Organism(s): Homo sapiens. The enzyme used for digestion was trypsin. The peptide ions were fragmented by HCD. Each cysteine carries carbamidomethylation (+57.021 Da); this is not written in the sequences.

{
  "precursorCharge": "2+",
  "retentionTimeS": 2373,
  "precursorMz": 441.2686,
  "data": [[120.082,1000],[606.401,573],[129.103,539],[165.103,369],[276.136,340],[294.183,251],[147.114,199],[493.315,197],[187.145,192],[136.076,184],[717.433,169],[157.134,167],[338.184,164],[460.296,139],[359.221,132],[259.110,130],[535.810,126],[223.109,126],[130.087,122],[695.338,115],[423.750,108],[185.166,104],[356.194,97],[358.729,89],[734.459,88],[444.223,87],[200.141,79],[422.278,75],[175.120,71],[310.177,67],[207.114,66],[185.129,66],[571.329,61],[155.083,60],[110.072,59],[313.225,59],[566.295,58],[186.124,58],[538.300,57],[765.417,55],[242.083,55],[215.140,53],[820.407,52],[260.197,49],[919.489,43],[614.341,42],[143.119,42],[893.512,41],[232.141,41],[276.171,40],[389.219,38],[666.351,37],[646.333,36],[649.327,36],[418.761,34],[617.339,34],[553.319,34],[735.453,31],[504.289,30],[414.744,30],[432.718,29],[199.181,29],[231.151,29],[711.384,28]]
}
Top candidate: FQLAKFK
Certainty: near certain, 99%
Calculated monoisotopic mass: 880.5171 Da
Precursor error: +6.3 ppm
Explained intensity: 59%
Cleavages seen: 6 of 6
Measured neutral mass: 880.523 Da
Order not shown by the fragments: none
Peak assignments:
y_1	147.114
y_2	294.183
y_3	422.278
y_4	493.315
y_5	606.401
y_6	734.459
b_2	276.136
b_3	389.219
y_1-H2O	129.103
y_1-NH3	130.087
y_2-H2O	276.171
y_6-NH3	717.433
y_6-NH3^2+	359.221
b_2-NH3	259.110
b_5-NH3	571.329
int(LA-CO)	157.134
int(LA)	185.129
int(AK)	200.141
int(LAK)	313.225
int(LAKF)	460.296
F immonium	120.082